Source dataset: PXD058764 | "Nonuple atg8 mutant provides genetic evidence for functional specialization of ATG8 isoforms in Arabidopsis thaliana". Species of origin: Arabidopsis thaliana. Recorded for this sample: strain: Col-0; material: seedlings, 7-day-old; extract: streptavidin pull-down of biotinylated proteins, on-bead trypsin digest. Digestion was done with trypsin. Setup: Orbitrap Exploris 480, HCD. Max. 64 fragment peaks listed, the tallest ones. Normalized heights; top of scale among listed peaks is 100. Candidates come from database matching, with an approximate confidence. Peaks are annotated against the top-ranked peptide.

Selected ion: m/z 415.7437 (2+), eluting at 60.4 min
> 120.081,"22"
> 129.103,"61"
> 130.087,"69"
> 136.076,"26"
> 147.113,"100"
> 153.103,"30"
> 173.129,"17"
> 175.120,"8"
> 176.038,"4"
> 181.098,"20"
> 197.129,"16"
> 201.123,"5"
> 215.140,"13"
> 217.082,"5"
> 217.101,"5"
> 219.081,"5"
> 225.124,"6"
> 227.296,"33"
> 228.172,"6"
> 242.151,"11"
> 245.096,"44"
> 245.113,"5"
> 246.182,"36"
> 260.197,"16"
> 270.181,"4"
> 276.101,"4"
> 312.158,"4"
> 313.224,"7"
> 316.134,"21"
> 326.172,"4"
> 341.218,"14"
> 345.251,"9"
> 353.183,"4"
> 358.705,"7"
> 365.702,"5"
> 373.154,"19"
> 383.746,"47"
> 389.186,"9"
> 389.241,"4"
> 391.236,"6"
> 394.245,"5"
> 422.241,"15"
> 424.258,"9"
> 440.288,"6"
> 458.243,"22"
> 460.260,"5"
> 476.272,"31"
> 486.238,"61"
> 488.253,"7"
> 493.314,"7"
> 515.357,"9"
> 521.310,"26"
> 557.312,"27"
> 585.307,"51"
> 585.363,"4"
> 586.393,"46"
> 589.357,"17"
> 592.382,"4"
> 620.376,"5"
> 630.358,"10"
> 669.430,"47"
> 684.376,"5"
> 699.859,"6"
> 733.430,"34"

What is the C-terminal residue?
K = lysine.

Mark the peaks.
m/z 147.11: y1
m/z 130.09: y1-NH3
m/z 486.24: b5
m/z 129.10: y1-H2O
m/z 585.31: b6
m/z 383.75: parent-CH4SO²⁺
m/z 669.43: y7-CH4SO
m/z 586.39: y6
m/z 245.10: b2
m/z 246.18: y2
m/z 733.43: y7
m/z 557.31: a6
m/z 521.31: b6-CH4SO
m/z 458.24: a5
m/z 316.13: b3
m/z 181.10: b2-CH4SO
m/z 373.15: b4
m/z 422.24: b5-CH4SO
m/z 341.22: internal AGLV
m/z 242.15: internal AGL
m/z 345.25: y3
m/z 389.19: internal M[Oxidation]AGL
m/z 515.36: y5
m/z 358.71: y7-NH3²⁺
m/z 228.17: y2-H2O
m/z 620.38: b7-CH4SO
m/z 219.08: internal M[Oxidation]A
m/z 684.38: b7
m/z 217.10: a2
m/z 270.18: internal GLV
m/z 276.10: internal M[Oxidation]AG

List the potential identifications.
PM[Oxidation]AGLVVK, confident, 99%